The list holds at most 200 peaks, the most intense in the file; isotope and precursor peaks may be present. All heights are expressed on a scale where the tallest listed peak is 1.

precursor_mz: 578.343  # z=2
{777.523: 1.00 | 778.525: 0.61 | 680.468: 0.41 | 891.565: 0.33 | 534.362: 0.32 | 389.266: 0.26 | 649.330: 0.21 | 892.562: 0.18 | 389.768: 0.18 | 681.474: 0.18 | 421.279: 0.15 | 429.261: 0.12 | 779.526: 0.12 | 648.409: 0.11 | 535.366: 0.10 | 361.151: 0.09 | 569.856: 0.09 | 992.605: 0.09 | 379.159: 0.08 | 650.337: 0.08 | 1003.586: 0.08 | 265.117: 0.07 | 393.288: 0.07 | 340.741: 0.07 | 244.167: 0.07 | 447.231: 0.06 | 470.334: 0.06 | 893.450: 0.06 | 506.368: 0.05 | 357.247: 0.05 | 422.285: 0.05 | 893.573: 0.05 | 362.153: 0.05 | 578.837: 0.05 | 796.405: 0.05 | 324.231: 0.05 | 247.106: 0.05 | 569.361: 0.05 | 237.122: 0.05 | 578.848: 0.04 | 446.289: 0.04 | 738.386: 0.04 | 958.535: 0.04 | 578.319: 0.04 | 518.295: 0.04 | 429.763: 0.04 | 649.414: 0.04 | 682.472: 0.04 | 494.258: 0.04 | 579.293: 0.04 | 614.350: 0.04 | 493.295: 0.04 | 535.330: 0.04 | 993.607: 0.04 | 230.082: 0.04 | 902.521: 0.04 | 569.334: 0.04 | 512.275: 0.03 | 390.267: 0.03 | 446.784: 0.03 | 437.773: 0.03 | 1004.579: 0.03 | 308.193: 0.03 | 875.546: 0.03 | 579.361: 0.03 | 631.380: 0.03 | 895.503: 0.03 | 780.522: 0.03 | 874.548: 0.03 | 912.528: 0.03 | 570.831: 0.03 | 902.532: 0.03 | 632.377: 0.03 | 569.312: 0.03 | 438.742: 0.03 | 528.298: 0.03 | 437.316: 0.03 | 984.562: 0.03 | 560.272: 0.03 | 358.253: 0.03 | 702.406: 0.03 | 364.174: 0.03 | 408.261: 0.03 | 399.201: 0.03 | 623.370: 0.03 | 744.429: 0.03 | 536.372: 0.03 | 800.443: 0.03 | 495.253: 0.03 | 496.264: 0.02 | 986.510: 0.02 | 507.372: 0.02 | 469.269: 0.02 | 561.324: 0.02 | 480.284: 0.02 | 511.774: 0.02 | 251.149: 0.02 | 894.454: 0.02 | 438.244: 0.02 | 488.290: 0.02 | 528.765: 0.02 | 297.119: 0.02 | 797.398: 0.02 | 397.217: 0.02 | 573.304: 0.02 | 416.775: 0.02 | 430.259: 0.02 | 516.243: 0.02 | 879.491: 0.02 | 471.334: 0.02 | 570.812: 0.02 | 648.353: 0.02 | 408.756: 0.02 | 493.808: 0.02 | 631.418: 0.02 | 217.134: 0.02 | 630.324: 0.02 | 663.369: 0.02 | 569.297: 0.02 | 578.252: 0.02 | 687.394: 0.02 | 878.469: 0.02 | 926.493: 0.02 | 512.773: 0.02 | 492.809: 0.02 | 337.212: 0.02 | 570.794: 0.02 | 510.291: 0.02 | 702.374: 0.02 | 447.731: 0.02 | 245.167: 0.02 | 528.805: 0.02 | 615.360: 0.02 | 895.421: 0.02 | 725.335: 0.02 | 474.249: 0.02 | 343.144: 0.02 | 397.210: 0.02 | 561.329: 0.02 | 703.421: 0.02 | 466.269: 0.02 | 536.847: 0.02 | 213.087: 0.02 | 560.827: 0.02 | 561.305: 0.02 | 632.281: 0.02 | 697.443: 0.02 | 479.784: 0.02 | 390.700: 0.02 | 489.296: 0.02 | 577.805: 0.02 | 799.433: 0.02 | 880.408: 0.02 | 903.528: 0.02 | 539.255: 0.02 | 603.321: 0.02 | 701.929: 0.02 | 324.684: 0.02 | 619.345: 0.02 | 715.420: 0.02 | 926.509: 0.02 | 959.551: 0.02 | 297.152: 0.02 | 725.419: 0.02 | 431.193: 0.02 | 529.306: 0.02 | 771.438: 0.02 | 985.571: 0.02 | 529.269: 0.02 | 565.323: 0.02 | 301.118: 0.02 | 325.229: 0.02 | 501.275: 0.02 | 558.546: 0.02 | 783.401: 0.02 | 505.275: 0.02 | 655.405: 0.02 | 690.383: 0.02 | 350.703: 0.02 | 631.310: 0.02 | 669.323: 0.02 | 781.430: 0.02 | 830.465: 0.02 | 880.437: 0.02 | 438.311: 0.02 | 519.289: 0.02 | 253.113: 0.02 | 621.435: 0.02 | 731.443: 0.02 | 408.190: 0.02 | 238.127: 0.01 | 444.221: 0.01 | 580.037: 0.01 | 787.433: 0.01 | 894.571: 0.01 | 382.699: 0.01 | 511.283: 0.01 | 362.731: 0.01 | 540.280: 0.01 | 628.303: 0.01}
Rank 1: YTNPPLLLPK (almost certain, 99%)
Modified residues: none
Formula: C56H90N12O14
Intensity explained: 56%
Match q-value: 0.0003
Peaks accounted for: 237.122 [a2]; 238.127 [a2 13C]; 244.167 [y2]; 247.106 [b2-H2O]; 265.117 [b2]; 340.741 [y6++]; 357.247 [y3]; 358.253 [y3 13C]; 361.151 [b3-H2O]; 362.153 [b3-H2O 13C]; 379.159 [b3]; 389.266 [y7++]; 389.768 [y7++ 13C]; 390.267 [y7++ 13C2]; 421.279 [internal PPLL]; 422.285 [internal PPLL 13C]; 437.316 [internal PLLL]; 437.773 [y8-NH3++]; 446.289 [y8++]; 470.334 [y4]; 471.334 [y4 13C]; 488.290 [y9-NH3++]; 534.362 [internal PPLLL]; 535.366 [internal PPLLL 13C]; 536.372 [internal PPLLL 13C2]; 569.334 [prec-H2O++]; 631.418 [internal PPLLLP]; 669.323 [b6-NH3]; 680.468 [y6]; 681.474 [y6 13C]; 682.472 [y6 13C2]; 771.438 [a7]; 777.523 [y7]; 778.525 [y7 13C]; 779.526 [y7 13C2]; 780.522 [y7 13C3]; 781.430 [b7-H2O]; 799.433 [b7]; 874.548 [y8-NH3]; 875.546 [y8-NH3 13C]; 891.565 [y8]; 892.562 [y8 13C]; 893.573 [y8 13C2]; 894.571 [y8 13C3]; 895.503 [b8-NH3]; 912.528 [b8]; 992.605 [y9]; 993.607 [y9 13C]

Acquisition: The biological source of the sample is Phocaeicola dorei CL02T00C15. The sample: strain: CL02T00C15; medium: SAB+ broth. Protein digestion was performed with trypsin. Source instrument: timsTOF Pro.